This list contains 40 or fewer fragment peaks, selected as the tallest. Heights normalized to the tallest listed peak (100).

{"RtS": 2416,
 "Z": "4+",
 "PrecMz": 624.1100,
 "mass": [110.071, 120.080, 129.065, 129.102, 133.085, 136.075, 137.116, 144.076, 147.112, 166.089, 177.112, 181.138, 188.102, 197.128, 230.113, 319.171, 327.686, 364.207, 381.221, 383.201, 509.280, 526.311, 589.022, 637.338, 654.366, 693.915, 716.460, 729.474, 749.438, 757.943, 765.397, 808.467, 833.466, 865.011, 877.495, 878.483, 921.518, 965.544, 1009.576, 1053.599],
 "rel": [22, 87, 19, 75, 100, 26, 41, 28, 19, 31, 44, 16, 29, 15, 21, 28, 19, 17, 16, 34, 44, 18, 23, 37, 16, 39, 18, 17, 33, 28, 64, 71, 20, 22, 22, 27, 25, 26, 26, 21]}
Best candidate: (pyro)-QRLQQQLTQAQETLKSLGALKK
Match probability: 90%
Mods: cyclisation to pyroglutamate on the N-terminus | Theoretical neutral mass: 2492.4075 Da | Source protein: Transducin beta-like protein 2 (TBL2, Q9Y4P3) | Residues: 426-447 | Species: Homo sapiens | Order taken from the database: Q1-L3, A10-K15, S16-K21
Peak assignments:
  129.10 y1-H2O
  147.11 y1
  319.17 b5^2
  381.22 b3
  383.20 b6^2
  509.28 b4
  637.34 b5
  693.92 y13^2
  716.46 y7
  749.44 y14-NH3^2
  757.94 y14^2
  765.40 b6
  808.47 y15^2
  865.01 y16^2
  878.48 b7

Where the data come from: This one is from Homo sapiens. The sample: material: primary proximal tubular epithelial cells; method: SILAC spike-in (heavy reference), Q Exactive. Ions fragmented via HCD.